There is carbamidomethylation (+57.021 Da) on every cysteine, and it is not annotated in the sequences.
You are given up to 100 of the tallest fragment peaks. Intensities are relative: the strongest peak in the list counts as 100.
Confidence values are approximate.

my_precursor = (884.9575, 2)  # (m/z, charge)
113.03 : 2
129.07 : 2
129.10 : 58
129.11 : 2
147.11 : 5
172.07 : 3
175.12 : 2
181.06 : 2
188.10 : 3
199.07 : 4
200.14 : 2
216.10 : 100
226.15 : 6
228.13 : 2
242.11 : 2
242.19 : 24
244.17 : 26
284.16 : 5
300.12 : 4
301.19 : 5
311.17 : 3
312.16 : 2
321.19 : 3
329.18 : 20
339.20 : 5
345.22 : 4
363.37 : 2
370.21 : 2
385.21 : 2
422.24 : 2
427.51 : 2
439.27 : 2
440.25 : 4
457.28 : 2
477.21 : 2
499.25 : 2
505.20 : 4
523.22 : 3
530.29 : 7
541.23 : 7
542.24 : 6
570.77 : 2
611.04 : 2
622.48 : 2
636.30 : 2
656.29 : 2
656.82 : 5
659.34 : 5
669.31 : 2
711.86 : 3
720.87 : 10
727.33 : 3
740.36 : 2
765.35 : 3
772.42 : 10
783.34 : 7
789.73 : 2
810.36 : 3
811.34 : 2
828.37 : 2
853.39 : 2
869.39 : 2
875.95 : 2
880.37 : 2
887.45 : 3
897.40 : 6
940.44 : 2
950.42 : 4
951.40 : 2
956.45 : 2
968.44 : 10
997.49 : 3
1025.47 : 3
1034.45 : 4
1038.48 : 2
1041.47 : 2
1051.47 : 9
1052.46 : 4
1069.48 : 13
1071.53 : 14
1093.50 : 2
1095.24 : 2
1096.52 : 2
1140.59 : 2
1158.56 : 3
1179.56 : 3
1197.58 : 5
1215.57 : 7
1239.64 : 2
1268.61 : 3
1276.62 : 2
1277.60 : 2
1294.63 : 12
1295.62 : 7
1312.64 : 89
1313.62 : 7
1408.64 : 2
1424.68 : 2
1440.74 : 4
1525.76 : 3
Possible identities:
1) TNLKPGSPSDLENATPK (99%)
Modifications: none | Formula: C75H125N21O28 | Theoretical neutral mass: 1767.9003 Da | Error: +0.1 ppm | Cleavages seen: 12 of 16 | Order not fixed by the main ion series: T1-N2, P5-G6, P8-S9, N13-A14
Ions assigned: {"129.10": "y1-H2O", "147.11": "y1", "188.10": "a2", "199.07": "b2-NH3", "200.14": "internal-NL-CO", "216.10": "b2", "226.15": "y2-H2O", "228.13": "internal-NL", "242.11": "internal-PGS", "242.19": "internal-LK", "244.17": "y2", "300.12": "internal-PSD", "301.19": "a3", "311.17": "b3-H2O", "312.16": "b3-NH3", "329.18": "b3", "345.22": "y3", "370.21": "internal-KPGS", "439.27": "b4-H2O", "440.25": "b4-NH3", "457.28": "b4", "499.25": "b10^2", "530.29": "y5", "541.23": "internal-PGSPSD", "542.24": "internal-PSDLE", "570.77": "y11-H2O^2", "656.29": "internal-PSDLEN", "656.82": "y13^2", "659.34": "y6", "711.86": "y14-H2O^2", "720.87": "y14^2", "772.42": "y7", "875.95": "p-H2O^2", "887.45": "y8", "997.49": "b10", "1071.53": "y10", "1158.56": "y11", "1197.58": "y12-H2O", "1294.63": "y13-H2O", "1295.62": "y13-NH3", "1312.64": "y13", "1440.74": "y14", "1525.76": "b15"}

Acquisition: Sample conditions: run type: standard. Fragmentation: HCD. These are synthetic peptides, not a digest.